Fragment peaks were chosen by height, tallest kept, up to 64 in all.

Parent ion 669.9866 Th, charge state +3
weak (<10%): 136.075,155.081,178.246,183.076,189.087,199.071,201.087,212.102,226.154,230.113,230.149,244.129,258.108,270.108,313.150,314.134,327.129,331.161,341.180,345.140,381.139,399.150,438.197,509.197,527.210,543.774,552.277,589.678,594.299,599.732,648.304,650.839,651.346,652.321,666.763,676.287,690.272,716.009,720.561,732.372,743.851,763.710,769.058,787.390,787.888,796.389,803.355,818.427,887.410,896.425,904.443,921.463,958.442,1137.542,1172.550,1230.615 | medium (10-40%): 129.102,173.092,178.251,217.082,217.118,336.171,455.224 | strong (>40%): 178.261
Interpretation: EASEQYLTKASEPDKNPT
Match probability: 0.99
Theoretical neutral mass: 2006.9433 Da
Error: -2.6 ppm
Explained intensity: 41%
Cleavages seen: 10 of 17
From protein: Neuronal cell adhesion molecule (NRCAM, Q92823)
Protein positions: 734-751
Species: Homo sapiens
Matched peaks:
  217.12 y2
  331.16 y3
  336.17 y6(2+)
  887.41 y8
  958.44 y9
  543.77 y10(2+)
  594.30 y11(2+)
  650.84 y12(2+)
  732.37 y13(2+)
  904.44 y16(2+)
  201.09 b2
  896.43 b16(2+)
  313.15 y3-H2O
  314.13 y3-NH3
  787.39 y14-H2O(2+)
  787.89 y14-NH3(2+)
  183.08 b2-H2O
  270.11 b3-H2O
  399.15 b4-H2O
  527.21 b5-H2O
  690.27 b6-H2O
  803.36 b7-H2O
  552.28 b10-H2O(2+)
  173.09 a2
  327.13 internal SEQ-H2O
  341.18 internal PDK
  345.14 internal SEQ
  455.22 internal PDKN
  136.08 Imm-Y

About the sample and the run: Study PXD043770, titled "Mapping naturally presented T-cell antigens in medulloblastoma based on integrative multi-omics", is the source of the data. The sample derives from Homo sapiens. Sample details: material: brain tumor tissue; clinical group: medulloblastoma; extract: HLA class II immunoprecipitation (Tü39 and L243). A protease was not used on the sample before the peptides were measured. Spectra were recorded on Orbitrap Fusion Lumos using HCD fragmentation.